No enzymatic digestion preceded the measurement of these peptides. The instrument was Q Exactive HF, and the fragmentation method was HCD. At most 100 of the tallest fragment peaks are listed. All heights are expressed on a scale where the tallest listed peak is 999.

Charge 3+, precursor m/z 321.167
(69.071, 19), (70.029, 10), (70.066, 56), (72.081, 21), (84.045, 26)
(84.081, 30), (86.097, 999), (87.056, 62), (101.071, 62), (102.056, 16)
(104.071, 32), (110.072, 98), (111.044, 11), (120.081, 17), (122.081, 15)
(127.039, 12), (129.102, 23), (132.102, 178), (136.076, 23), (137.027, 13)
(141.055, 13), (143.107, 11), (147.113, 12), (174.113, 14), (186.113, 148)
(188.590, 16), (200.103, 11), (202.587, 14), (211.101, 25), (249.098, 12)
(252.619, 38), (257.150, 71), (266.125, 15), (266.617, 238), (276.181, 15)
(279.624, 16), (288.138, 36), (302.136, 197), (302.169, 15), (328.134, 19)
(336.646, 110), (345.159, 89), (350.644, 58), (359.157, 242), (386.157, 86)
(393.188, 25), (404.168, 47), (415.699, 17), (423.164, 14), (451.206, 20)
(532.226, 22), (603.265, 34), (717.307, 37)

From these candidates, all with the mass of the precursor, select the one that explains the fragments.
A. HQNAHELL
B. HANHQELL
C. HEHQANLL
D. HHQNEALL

Candidate C: HEHQANLL. Number of matched b and y ions: 6 for A, 4 for B, 10 for C and 4 for D.

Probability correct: 0.99
Fragment matches:
ion	m/z
imm. E-H2O	84.045
imm. L/I	86.097
imm. N	87.056
imm. Q	101.071
imm. E	102.056
imm. H	110.072
y1+	132.102
internal-QA	200.103
b3++	202.587
b2-H2O+	249.098
internal-HQ	266.125
b4++	266.617
b5++	302.136
b6-NH3++	350.644
b6++	359.157
b3-H2O+	386.157
b3+	404.168
b7++	415.699
internal-HQAN	451.206
b4+	532.226
b5+	603.265
b6+	717.307